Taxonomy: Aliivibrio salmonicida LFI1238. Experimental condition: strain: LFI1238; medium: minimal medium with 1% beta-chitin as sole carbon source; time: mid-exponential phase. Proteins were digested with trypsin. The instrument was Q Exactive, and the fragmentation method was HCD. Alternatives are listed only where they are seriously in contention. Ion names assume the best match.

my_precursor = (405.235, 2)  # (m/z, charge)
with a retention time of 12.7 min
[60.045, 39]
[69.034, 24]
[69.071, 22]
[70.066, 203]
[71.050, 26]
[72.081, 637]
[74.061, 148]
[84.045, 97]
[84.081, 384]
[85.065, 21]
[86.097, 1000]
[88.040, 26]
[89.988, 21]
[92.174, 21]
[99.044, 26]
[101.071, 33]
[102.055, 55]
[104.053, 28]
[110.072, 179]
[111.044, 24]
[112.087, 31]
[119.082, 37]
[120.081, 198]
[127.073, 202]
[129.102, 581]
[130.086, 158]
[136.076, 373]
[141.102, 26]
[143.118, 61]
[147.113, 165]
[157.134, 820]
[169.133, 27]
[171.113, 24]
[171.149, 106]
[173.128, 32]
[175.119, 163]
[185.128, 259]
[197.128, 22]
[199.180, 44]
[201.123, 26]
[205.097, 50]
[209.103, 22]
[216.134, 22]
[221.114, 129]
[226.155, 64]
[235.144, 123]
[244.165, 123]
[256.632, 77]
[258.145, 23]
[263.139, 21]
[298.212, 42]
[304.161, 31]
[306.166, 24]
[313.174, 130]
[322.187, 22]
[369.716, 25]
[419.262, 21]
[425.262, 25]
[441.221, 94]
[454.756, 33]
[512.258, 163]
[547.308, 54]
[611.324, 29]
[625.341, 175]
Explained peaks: y1 at 175.119 | y2 at 304.161 | y3 at 441.221 | y4 at 512.258 | y4²⁺ at 256.632 | y5 at 625.341 | y5²⁺ at 313.174 | y6²⁺ at 369.716 | b2 at 185.128 | b3 at 298.212 | a2 at 157.134 | int. AH at 209.103 | int. LAH at 322.187 | immonium E-H2O at 84.045 | immonium L/I at 86.097 | immonium E at 102.055 | immonium H at 110.072 | immonium R-NH3 at 112.087
Likeliest peptide: AILAHER
P(correct): 99%
PTMs: none
Theoretical neutral mass: 808.4555 Da
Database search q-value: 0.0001
From protein: asparagine synthase (glutamine-hydrolyzing) (asnB, B6EHL2)